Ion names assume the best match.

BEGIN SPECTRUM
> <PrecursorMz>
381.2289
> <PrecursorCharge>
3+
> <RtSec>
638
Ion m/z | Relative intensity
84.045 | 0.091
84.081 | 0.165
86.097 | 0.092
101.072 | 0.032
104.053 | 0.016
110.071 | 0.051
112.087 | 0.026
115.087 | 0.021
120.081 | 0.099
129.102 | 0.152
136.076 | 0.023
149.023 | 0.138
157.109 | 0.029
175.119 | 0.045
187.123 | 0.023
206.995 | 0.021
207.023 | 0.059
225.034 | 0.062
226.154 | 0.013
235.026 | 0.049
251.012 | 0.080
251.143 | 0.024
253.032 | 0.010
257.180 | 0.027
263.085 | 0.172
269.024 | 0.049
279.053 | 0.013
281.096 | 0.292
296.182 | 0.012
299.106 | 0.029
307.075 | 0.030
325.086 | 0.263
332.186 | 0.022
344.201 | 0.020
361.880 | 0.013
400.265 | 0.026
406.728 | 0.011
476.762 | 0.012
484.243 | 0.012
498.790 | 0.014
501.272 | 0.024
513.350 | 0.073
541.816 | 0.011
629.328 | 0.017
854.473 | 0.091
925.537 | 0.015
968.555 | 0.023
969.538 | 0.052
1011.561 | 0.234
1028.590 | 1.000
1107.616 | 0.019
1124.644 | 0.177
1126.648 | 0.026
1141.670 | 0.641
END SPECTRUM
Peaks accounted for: y4 513.35, y4++ 257.18, b2++ 157.11, b4 501.27, b4++ 251.14, b5 629.33, b7 854.47, y7-NH3++ 406.73, y8-NH3 968.56, b2-NH3 296.18, b4-NH3 484.24, p 1141.67, imm Q-NH3 84.05, imm K-NH3 84.08, imm L/I 86.10, imm Q 101.07, imm M 104.05, imm R-NH3 112.09
Candidate peptides:
- RRMGQPKRL, 0.90
Modified residues: none | Calculated mass: 1140.6662 Da | Precursor mass error: -1.2 ppm | Share of listed intensity explained: 30% | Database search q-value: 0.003 | Organism: Homo sapiens | Precursor neutral mass: 1140.665 Da | Order taken from the database: M3-G4, P6-K7, R8-L9

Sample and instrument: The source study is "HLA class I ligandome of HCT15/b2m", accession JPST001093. Source species: Homo sapiens. No protease digestion was performed before the peptides were measured. Acquired on Q Exactive.